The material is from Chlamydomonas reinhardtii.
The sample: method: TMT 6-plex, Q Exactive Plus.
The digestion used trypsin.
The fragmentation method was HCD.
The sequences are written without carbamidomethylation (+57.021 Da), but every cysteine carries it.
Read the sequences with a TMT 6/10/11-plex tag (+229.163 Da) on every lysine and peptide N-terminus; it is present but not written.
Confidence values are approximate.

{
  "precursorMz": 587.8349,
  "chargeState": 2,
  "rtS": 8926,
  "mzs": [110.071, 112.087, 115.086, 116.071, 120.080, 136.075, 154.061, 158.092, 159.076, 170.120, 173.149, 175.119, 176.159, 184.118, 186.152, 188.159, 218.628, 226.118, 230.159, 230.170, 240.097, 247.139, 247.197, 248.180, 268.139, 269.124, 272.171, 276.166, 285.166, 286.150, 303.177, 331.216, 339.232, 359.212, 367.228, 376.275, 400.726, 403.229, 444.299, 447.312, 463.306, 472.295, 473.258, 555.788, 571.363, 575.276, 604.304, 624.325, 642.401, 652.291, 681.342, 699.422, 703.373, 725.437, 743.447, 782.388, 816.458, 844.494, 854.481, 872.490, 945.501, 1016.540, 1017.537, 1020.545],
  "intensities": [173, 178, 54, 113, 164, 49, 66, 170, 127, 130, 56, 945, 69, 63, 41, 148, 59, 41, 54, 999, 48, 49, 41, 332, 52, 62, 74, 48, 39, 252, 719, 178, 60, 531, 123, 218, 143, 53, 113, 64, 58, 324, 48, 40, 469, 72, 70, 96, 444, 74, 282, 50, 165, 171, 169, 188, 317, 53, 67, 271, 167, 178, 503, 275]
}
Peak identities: y1 +R (175.119), y2 +Q (303.177), y5 +ATE (604.304), y6 +V (703.373), y7 +I (816.458), b1 +E (359.212), b2 +I (472.295), b3 +V (571.363), b4 +A (642.401), b5 +T (743.447), b6 +E (872.490), y1-17 (158.092), y2-18 (285.166), y2-17 (286.150), b5-18 (725.437), b6-18 (854.481), a1 (331.216), a2 (444.299), a6 (844.494), imm. R-17 (112.087), whole tag (230.170)
Suggested sequence: EIVATEQR 0.99
Mods: only the fixed ones; Formula: C47[13C]4H88N13[15N]O17; Species: Chlamydomonas reinhardtii; Observed mass: 1173.655 Da